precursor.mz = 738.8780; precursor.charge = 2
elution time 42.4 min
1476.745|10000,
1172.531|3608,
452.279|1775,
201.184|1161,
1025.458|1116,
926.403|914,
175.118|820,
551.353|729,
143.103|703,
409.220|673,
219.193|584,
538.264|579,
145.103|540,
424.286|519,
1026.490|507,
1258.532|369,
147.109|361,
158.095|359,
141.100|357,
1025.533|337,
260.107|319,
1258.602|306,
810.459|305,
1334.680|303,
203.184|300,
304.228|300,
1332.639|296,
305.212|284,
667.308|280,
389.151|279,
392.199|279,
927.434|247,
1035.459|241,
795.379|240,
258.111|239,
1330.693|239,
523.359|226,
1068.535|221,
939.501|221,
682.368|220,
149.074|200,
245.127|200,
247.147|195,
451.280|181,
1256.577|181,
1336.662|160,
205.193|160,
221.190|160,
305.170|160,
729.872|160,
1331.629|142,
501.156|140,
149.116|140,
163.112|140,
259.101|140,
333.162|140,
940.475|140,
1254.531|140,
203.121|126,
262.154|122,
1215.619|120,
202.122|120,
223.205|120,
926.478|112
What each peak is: y1 175.12, y2 262.15, y3 409.22, y4 538.26, y5 667.31, y6 795.38, y7 926.40, y8 1025.46, b1 452.28, b2 551.35, b4 810.46, b5 939.50, b6 1068.54, b7 1215.62, y1-NH3 158.10, y2-NH3 245.13, y3-NH3 392.20, a1 424.29, a2 523.36, precursor-H2O++ 729.87, precursor 1476.75, int(MQE) 389.15, whole tag 305.21
Hits:
  (+304.21)-FVMQEEFSR (99%)
Modifications: an iTRAQ 8-plex tag on the N-terminus
Chemical formula: C59[13C]7H101N16[15N]O19S
Monoisotopic mass: 1475.7386 Da
Precursor mass error: +2.0 ppm
Protein match: Protein disulfide-isomerase A3 (PDIA3, P30101)
Residues: 336-344
Organism: Homo sapiens
Stretches of unproven order: none

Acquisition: The material is from Homo sapiens. Experimental condition: strain: Calu-3; material: cells. Enzyme: trypsin. Instrument | TripleTOF 5600.